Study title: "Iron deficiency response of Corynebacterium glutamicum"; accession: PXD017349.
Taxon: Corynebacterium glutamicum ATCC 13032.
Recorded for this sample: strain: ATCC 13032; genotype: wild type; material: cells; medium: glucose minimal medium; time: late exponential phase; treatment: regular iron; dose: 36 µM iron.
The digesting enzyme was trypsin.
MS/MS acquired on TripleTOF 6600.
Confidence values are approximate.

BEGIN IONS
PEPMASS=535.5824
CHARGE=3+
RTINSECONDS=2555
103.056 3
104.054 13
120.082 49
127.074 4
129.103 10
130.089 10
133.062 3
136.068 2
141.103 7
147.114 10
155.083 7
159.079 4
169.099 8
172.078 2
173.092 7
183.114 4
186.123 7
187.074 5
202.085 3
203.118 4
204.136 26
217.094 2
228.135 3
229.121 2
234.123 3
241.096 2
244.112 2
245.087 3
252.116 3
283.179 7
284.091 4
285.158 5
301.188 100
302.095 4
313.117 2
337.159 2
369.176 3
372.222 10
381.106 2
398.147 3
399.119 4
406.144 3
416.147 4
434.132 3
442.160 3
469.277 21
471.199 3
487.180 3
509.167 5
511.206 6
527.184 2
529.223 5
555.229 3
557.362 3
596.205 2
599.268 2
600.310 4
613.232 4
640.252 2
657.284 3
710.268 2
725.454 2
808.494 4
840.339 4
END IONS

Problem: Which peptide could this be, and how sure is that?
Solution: INGEDAGSNFMPAPGK
How sure: 99%

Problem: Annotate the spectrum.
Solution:
147.114 y1
204.136 y2
301.188 y3
372.222 y4
469.277 y5
600.310 y6
228.135 b2
285.158 b3
529.223 b5
657.284 b7
129.103 y1-H2O
130.089 y1-NH3
186.123 y2-H2O
283.179 y3-H2O
511.206 b5-H2O
640.252 b7-NH3
840.339 b9-H2O
141.103 PA-CO internal
155.083 PG internal
169.099 PA internal
187.074 GE internal
202.085 SN internal
104.054 M immonium
120.082 F immonium

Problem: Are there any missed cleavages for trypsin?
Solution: No, none.